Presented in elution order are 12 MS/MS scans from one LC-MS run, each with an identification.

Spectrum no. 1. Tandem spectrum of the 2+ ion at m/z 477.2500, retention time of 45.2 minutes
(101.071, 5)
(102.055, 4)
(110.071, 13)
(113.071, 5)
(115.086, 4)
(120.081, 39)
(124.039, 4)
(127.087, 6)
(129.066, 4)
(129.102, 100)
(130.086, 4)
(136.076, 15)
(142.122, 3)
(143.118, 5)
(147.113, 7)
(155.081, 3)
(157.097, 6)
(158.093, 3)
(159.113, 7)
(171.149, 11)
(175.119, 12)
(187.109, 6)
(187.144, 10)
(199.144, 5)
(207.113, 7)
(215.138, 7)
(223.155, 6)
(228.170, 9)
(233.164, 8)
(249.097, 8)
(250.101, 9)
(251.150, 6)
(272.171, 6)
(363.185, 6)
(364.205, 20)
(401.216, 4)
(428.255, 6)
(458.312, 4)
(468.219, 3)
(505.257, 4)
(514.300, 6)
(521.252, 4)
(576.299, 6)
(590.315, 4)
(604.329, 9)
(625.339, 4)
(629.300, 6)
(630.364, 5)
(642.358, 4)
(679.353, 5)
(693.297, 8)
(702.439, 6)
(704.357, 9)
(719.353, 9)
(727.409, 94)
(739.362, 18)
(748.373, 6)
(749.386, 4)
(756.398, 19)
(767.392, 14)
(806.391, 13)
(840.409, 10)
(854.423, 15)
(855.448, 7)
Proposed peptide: ITYGDGTVK (prob. 0.90)
Theoretical neutral mass: 952.4866 Da
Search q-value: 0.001
Peak annotations:
129.102 y1-H2O
130.086 y1-NH3
136.076 Imm-Y
147.113 y1
187.144 a2
215.138 b2
228.170 y2-H2O
576.299 y6
739.362 y7
840.409 y8

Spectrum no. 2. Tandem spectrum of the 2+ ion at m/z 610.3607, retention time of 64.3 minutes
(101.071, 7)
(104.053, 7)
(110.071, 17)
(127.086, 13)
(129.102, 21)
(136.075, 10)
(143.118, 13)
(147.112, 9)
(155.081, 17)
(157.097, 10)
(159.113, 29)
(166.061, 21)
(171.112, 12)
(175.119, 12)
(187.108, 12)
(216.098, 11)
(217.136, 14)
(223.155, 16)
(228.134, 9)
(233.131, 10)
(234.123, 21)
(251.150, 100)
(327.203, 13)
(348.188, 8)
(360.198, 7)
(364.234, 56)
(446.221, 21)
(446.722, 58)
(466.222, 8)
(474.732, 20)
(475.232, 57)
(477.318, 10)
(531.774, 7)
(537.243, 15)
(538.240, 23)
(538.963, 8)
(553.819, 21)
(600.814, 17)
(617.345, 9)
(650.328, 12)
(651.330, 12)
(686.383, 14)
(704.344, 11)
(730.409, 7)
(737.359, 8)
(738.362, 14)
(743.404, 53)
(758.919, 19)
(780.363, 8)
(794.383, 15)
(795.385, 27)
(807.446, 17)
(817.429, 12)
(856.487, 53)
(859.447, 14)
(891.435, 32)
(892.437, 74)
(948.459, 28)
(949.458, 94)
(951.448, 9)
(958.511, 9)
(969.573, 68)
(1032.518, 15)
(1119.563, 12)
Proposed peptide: LHLIGPLQSNK (prob. 0.99)
Theoretical neutral mass: 1218.7085 Da
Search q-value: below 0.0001
Peak annotations:
101.071 Imm-Q
110.071 Imm-H
129.102 y1-H2O
147.112 y1
223.155 a2
251.150 b2
348.188 y3
364.234 b3
477.318 b4
553.819 y10²⁺
686.383 y6
743.404 y7
856.487 y8
969.573 y9
Further peaks fit a co-eluting peptide: VGIGPGSIC(+57.02)TTR (2+, m/z 609.32): b2 157.097, y1 175.119, b4 327.203, y4 537.243, y5 650.328, y6 737.359, y7 794.383, y8 891.435, y9 948.459

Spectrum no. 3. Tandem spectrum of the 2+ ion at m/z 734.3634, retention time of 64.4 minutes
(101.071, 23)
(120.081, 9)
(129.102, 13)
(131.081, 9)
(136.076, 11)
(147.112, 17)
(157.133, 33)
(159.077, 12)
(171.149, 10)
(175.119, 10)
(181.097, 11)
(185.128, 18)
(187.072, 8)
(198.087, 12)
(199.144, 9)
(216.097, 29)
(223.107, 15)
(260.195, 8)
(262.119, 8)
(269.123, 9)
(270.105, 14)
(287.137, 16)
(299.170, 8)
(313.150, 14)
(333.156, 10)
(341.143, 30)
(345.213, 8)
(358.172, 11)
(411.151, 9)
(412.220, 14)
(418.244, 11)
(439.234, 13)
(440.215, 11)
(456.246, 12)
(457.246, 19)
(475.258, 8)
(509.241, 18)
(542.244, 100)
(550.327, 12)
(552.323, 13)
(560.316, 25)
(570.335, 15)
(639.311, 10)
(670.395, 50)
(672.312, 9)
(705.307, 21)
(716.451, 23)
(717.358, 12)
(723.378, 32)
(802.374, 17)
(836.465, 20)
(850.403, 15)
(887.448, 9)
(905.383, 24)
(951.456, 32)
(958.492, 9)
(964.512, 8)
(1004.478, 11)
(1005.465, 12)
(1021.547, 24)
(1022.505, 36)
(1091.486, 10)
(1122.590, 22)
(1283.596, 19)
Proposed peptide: ALGGFATNNINM(+15.99)TK (prob. 0.99)
Theoretical neutral mass: 1466.7188 Da
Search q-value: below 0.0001
Peak annotations:
120.081 Imm-F
129.102 y1-H2O
147.112 y1
157.133 a2
185.128 b2
262.119 int. GGF
269.123 int. ATN-H2O
287.137 int. ATN
299.170 b4
333.156 int. GGFA
509.241 y4
850.403 y7
951.456 y8
958.492 y9-CH4SO
1004.478 y9-H2O
1005.465 y9-NH3
1022.505 y9
1283.596 y12

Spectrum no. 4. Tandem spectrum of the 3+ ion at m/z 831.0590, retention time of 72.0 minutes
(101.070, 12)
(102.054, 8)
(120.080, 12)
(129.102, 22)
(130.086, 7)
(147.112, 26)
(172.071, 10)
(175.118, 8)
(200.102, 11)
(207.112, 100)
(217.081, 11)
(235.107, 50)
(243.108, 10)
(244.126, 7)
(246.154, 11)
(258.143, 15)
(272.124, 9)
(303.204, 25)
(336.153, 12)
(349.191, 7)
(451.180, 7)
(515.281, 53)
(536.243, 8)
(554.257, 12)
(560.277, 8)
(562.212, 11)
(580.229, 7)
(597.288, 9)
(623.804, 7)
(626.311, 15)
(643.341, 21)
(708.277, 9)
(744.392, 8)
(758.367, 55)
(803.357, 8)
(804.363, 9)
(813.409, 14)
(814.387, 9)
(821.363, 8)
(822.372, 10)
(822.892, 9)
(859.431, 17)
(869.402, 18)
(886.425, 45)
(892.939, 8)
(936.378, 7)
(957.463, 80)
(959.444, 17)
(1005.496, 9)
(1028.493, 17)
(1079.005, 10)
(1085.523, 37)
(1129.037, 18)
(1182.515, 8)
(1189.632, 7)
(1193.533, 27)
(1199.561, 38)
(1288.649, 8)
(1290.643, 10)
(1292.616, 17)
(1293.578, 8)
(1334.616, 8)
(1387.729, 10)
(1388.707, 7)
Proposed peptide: SFTDEQLDKEVNGAAQDQPDGVK (prob. 0.99)
Theoretical neutral mass: 2490.1510 Da
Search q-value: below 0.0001
Peak annotations:
101.070 Imm-Q
102.054 Imm-E
120.080 Imm-F
129.102 y1-H2O
130.086 y1-NH3
147.112 y1
172.071 int. NG
200.102 int. AQ
207.112 a2
217.081 int. TD
235.107 b2
243.108 int. NGA
244.126 int. DK
258.143 y5²⁺
272.124 int. DGV
303.204 y3
336.153 b3
451.180 b4
515.281 y5
562.212 b5-H2O
580.229 b5
626.311 y6-NH3
643.341 y6
708.277 b6
758.367 y7
803.357 b15²⁺
821.363 b7
869.402 y8-NH3
886.425 y8
936.378 b8
957.463 y9
1028.493 y10
1085.523 y11
1129.037 y21²⁺
1193.533 b10
1199.561 y12
1292.616 b11

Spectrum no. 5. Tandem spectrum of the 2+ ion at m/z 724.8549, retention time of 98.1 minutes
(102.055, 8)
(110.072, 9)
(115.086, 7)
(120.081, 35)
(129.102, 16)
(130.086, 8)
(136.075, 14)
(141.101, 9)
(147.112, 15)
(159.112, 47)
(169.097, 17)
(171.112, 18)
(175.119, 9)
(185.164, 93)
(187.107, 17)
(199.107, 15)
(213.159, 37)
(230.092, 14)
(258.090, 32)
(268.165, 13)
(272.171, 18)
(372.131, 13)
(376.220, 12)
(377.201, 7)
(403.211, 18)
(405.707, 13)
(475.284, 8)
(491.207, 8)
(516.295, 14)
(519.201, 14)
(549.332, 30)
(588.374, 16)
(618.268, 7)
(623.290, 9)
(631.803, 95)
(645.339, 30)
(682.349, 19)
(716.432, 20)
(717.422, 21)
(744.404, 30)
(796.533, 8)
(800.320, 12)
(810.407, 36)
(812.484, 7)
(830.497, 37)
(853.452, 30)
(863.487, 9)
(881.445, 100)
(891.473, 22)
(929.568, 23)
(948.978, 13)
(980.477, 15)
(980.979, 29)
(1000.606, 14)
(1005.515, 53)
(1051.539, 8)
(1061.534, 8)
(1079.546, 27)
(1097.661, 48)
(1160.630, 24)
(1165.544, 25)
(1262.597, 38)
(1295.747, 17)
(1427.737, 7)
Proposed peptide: SVPC(+57.02)NFVEIMPR (prob. 0.99)
Theoretical neutral mass: 1447.6952 Da
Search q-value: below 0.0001
Peak annotations:
102.055 Imm-E
120.081 Imm-F
159.112 a2
169.097 b2-H2O
175.119 y1
187.107 b2
272.171 y2
372.131 int. PC(+57.02)N
403.211 y3
516.295 y4
519.201 int. PC(+57.02)NF
618.268 int. PC(+57.02)NFV
623.290 y10-NH3²⁺
631.803 y10²⁺
645.339 y5
744.404 y6
891.473 y7
1005.515 y8
1165.544 y9
1262.597 y10
Further peaks fit a co-eluting peptide: VLSDM(+15.99)AIHEPEAFGALVSAAK (3+, m/z 724.70): y1 147.112, b2 213.159, y4 376.220, y5 475.284, y6 588.374, y8 716.432, y12 1160.630

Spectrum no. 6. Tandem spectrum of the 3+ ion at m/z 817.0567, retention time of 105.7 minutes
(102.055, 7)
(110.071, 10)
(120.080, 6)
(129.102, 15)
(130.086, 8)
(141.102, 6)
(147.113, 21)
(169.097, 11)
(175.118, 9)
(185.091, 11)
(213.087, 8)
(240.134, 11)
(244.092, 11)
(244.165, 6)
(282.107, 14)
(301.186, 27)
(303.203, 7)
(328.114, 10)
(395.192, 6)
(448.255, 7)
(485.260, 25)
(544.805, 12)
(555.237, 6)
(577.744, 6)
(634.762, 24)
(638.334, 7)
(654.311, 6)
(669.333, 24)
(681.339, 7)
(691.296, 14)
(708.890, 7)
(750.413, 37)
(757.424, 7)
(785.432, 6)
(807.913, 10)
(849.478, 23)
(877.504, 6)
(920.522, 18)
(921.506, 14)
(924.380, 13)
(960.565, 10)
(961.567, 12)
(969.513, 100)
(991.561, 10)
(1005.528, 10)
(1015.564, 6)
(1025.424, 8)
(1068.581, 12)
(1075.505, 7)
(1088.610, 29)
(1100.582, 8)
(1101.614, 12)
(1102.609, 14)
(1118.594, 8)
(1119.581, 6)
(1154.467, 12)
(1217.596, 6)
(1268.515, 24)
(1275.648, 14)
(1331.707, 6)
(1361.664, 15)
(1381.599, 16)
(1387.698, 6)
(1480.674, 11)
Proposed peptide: NGGWHEELTEDLVPSHSLFPGK (prob. 0.90)
Theoretical neutral mass: 2448.1710 Da
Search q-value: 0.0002
Peak annotations:
102.055 Imm-E
110.071 Imm-H
120.080 Imm-F
129.102 y1-H2O
130.086 y1-NH3
147.113 y1
301.186 y3
448.255 y4
485.260 y9²⁺
634.762 b11²⁺
669.333 int. PSHSLF
691.296 b12²⁺
785.432 y7
969.513 y9
1068.581 y10
1268.515 b11
1381.599 b12
1480.674 b13

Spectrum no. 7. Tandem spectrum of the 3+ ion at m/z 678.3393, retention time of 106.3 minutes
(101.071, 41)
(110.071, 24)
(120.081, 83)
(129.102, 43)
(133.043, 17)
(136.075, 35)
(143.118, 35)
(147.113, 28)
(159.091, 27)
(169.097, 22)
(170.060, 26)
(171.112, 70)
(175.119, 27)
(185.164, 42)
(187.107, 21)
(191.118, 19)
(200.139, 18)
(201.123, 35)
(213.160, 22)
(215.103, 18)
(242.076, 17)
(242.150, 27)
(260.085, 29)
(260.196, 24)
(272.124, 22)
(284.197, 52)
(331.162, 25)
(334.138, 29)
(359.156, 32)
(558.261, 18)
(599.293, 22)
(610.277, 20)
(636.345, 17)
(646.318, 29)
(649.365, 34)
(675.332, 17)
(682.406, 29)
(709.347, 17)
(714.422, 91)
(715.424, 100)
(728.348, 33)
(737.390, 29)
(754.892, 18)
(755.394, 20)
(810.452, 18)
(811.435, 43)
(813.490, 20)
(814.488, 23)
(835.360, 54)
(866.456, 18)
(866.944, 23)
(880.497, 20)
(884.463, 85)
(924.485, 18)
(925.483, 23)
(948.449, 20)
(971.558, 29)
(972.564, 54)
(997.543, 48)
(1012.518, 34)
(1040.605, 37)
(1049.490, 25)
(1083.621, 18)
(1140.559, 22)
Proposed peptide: FADLQAPLQTLC(+57.02)EENGVK (prob. 0.90)
Theoretical neutral mass: 2031.9935 Da
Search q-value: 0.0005
Peak annotations:
101.071 Imm-Q
120.081 Imm-F
129.102 y1-H2O
133.043 Imm-C(cam)
147.113 y1
191.118 a2
334.138 b3
646.318 b6
675.332 y6
835.360 y7
948.449 y8
1049.490 y9
Further peaks fit a co-eluting peptide: AVLVSAVPPLM(+15.99)LK (2+, m/z 677.41): b2 171.112, y2 260.196, b3 284.197, y6 714.422, y7 813.490, y9 971.558

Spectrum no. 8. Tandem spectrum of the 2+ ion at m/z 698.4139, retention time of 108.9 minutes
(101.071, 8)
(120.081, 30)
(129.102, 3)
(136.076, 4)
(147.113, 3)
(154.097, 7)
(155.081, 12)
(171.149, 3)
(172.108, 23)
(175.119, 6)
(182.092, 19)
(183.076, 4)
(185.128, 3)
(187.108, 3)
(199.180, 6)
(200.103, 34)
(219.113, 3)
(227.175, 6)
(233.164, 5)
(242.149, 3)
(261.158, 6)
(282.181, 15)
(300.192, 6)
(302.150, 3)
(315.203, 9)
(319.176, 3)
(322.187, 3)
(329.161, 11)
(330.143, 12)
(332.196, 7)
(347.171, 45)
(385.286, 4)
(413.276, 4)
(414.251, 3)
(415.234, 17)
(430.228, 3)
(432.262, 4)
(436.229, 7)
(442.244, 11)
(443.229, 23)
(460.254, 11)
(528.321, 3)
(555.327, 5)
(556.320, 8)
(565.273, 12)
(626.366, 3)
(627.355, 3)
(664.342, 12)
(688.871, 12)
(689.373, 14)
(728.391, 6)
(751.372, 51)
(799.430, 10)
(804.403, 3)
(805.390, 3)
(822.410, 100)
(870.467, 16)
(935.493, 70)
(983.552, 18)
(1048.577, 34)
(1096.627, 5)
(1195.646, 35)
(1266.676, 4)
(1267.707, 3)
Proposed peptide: VSLILAAANLDPAK (prob. 0.90)
Theoretical neutral mass: 1394.8133 Da
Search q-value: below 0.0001
Peak annotations:
129.102 y1-H2O
147.113 y1
187.108 b2
282.181 b3-H2O
300.192 b3
315.203 y3
413.276 b4
430.228 y4
728.391 y7
799.430 y8
870.467 y9
983.552 y10
1096.627 y11
Further peaks fit a co-eluting peptide: QAFLLASVENFR (2+, m/z 697.87): y1 175.119, b2 200.103, y2 322.187, b3 347.171, y3 436.229, b4 460.254, y4 565.273, y5 664.342, y6 751.372, y7 822.410, y8 935.493, y9 1048.577, y10 1195.646, y11 1266.676

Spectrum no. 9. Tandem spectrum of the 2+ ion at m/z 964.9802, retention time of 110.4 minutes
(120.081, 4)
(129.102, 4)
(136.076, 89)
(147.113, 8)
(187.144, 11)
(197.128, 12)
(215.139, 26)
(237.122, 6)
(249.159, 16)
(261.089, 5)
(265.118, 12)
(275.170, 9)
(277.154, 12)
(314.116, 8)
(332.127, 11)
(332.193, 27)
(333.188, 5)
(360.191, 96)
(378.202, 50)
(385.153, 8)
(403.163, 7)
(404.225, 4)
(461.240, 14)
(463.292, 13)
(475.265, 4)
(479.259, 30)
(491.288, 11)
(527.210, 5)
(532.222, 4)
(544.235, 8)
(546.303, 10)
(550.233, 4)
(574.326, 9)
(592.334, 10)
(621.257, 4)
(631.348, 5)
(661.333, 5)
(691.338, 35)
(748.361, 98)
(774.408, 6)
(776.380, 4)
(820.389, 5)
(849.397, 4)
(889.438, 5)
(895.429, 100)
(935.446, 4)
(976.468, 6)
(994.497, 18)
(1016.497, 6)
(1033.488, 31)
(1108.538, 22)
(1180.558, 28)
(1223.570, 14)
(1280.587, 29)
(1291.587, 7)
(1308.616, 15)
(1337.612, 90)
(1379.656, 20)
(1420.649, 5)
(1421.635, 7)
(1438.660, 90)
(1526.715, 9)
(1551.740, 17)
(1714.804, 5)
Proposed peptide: LTYLTGGDNVFGPDFGGAK (prob. 0.90)
Theoretical neutral mass: 1927.9316 Da
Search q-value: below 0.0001
Peak annotations:
120.081 Imm-F
129.102 y1-H2O
136.076 Imm-Y
147.113 y1
187.144 a2
197.128 b2-H2O
215.139 b2
237.122 int. TY-CO
249.159 int. YL-CO
265.118 int. TY
275.170 y3
277.154 int. YL
332.193 y4
360.191 b3-H2O
378.202 b3
463.292 a4
479.259 y5
491.288 b4
574.326 b5-H2O
592.334 b5
631.348 b6-H2O
691.338 y7
748.361 y8
776.380 y16²⁺
849.397 y17-NH3²⁺
895.429 y9
935.446 b9
994.497 y10
1016.497 b10-H2O
1108.538 y11
1223.570 y12
1280.587 y13
1337.612 y14
1420.649 y15-H2O
1421.635 y15-NH3
1438.660 y15
1551.740 y16
1714.804 y17
Further peaks fit a co-eluting peptide: EMAAFAQFGSDLDAATQR (2+, m/z 964.94): b2 261.089, b3 332.127, b4 403.163, y3 404.225, y4 475.265, y5 546.303, b5 550.233, y7 774.408, y8 889.438, y9 976.468, y10 1033.488, y11 1180.558, y12 1308.616, y13 1379.656, y14 1526.715

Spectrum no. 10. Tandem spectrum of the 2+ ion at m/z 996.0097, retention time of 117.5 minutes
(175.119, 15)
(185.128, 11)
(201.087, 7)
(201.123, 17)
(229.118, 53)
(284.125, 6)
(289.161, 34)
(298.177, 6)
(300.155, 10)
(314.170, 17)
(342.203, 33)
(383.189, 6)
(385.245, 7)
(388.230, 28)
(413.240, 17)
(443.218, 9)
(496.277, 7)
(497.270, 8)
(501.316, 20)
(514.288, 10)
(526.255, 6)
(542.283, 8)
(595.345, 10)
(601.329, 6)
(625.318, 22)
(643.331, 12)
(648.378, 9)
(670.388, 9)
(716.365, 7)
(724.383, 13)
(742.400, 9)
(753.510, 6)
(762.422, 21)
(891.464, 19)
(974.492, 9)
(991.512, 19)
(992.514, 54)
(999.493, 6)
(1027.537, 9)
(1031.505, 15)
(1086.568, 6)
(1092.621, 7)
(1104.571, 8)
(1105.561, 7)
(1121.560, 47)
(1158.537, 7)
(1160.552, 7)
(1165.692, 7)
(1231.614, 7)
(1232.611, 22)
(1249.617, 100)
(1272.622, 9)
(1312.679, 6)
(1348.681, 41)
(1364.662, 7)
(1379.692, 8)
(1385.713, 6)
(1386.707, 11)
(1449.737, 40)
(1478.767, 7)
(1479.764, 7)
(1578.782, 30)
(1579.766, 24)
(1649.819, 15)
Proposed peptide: VELAETVQETENFLVNR (prob. 0.99)
Theoretical neutral mass: 1990.0007 Da
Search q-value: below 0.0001
Peak annotations:
175.119 y1
185.128 int. LA
201.087 int. AE
201.123 a2
229.118 b2
289.161 y2
314.170 int. ELA
342.203 b3
385.245 a4
388.230 y3
413.240 b4
501.316 y4
514.288 a5
542.283 b5
625.318 y10²⁺
643.331 b6
648.378 y5
716.365 y12-H2O²⁺
724.383 b7-H2O
742.400 b7
762.422 y6
891.464 y7
974.492 y8-H2O
992.514 y8
999.493 b9
1121.560 y9
1231.614 y10-H2O
1232.611 y10-NH3
1249.617 y10
1348.681 y11
1449.737 y12
1578.782 y13
1649.819 y14

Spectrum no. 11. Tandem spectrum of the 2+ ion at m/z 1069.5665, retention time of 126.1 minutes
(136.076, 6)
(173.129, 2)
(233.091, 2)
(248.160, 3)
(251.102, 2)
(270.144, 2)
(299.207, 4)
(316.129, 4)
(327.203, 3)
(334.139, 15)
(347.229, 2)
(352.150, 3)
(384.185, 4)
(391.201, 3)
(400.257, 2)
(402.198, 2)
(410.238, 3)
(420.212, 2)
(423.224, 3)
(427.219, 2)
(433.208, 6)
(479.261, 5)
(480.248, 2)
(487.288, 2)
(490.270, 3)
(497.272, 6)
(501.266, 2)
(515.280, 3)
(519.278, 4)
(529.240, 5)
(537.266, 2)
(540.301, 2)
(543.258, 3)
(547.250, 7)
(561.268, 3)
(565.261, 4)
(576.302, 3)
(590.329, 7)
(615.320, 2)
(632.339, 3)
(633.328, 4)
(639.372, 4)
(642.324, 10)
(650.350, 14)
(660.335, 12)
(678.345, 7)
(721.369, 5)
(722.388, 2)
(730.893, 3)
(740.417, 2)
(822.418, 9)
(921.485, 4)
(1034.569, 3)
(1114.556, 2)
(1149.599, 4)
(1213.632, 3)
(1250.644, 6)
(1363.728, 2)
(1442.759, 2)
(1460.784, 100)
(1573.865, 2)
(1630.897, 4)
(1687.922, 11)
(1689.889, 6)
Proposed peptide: YSTVGGIPLTDLVTMGWVTK (prob. 0.99)
Theoretical neutral mass: 2137.1129 Da
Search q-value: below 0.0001
Peak annotations:
136.076 Imm-Y
233.091 b2-H2O
248.160 y2
251.102 b2
327.203 int. VGGI
334.139 b3-H2O
347.229 y3
352.150 b3
427.219 int. PLTD
433.208 b4-H2O
537.266 a6
540.301 int. PLTDL
547.250 b6-H2O
565.261 b6
590.329 y5
639.372 int. PLTDLV
650.350 a7
660.335 b7-H2O
678.345 b7
721.369 y6
722.388 y13-NH3²⁺
730.893 y13²⁺
822.418 y7
921.485 y8
1034.569 y9
1149.599 y10
1250.644 y11
1363.728 y12
1442.759 y13-H2O
1460.784 y13
1573.865 y14
1630.897 y15
1687.922 y16

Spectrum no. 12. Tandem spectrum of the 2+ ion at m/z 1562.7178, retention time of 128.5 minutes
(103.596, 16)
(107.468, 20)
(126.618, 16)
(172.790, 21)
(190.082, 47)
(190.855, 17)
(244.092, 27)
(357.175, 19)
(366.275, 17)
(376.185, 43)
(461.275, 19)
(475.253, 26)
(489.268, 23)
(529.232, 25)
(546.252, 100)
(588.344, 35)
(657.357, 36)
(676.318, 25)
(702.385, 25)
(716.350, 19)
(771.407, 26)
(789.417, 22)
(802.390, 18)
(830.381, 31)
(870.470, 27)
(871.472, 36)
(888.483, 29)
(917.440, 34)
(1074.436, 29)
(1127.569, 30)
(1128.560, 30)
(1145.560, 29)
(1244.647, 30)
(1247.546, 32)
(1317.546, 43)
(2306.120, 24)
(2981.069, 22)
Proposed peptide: FLDIVNSVSSTVSGVADDANDTSNAVQDLGN (prob. 0.90)
Theoretical neutral mass: 3123.4480 Da
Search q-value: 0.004
Peak annotations:
190.082 y2
244.092 int. QD
357.175 int. QDL
376.185 b3
461.275 a4
489.268 b4
529.232 y5-NH3
546.252 y5
588.344 b5
702.385 b6
716.350 y7
771.407 b7-H2O
789.417 b7
870.470 b8-H2O
871.472 b8-NH3
888.483 b8
917.440 y9
1244.647 b12-H2O
1247.546 y12

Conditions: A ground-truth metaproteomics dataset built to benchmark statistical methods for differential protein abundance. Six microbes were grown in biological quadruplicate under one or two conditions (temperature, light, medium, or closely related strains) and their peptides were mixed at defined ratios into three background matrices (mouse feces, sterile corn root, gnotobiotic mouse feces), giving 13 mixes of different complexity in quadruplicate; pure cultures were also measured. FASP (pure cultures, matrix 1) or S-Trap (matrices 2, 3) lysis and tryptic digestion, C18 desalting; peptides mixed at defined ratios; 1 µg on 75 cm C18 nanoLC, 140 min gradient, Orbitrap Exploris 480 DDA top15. Protease used: trypsin. MS/MS on Orbitrap Exploris 480, fragmentation by HCD.